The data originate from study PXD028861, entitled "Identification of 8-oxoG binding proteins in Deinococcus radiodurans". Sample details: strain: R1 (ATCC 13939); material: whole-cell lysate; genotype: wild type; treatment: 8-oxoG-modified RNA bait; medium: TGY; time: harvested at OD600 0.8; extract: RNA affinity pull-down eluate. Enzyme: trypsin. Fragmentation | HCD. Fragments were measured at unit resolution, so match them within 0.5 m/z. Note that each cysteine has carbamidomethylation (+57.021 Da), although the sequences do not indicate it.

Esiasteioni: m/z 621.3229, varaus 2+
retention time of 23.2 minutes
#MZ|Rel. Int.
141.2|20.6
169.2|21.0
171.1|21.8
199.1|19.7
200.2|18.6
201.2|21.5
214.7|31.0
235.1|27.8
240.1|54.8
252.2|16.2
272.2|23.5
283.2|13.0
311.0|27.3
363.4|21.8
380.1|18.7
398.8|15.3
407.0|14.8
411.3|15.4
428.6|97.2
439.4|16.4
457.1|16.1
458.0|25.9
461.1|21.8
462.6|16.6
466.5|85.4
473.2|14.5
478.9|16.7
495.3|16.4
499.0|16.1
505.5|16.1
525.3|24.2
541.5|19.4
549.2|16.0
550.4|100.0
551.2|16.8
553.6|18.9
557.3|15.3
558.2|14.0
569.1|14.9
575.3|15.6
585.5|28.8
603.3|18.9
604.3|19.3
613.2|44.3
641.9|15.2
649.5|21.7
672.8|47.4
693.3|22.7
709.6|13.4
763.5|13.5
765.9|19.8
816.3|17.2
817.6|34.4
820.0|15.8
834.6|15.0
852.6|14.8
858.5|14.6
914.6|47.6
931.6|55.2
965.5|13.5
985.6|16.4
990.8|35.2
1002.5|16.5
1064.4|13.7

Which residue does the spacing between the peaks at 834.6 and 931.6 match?
The spacing comes out at 97.0. That corresponds to proline (P), residue mass 97.1.

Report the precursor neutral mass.
1240.631 Da. Working: subtract the proton mass 1.00728 from the m/z, then multiply by 2.

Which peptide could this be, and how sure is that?
AAPAPAYGDRPR, very high, 99%

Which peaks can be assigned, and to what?
240.1 [b3], 272.2 [y2], 283.2 [a4], 411.3 [y3-NH3], 428.6 [y3], 466.5 [y8(2+)], 550.4 [y10(2+)], 613.2 [precursor-NH3(2+)], 763.5 [y6], 834.6 [y7], 931.6 [y8], 985.6 [y9-NH3], 1002.5 [y9]

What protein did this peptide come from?
Cold shock protein, CSD family (DR_0907, Q9RVW4), residues 117 to 128.

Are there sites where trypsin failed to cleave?
No missed sites.

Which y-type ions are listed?
y2, y3, y6, y7, y8, y9 and y10.

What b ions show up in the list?
b3.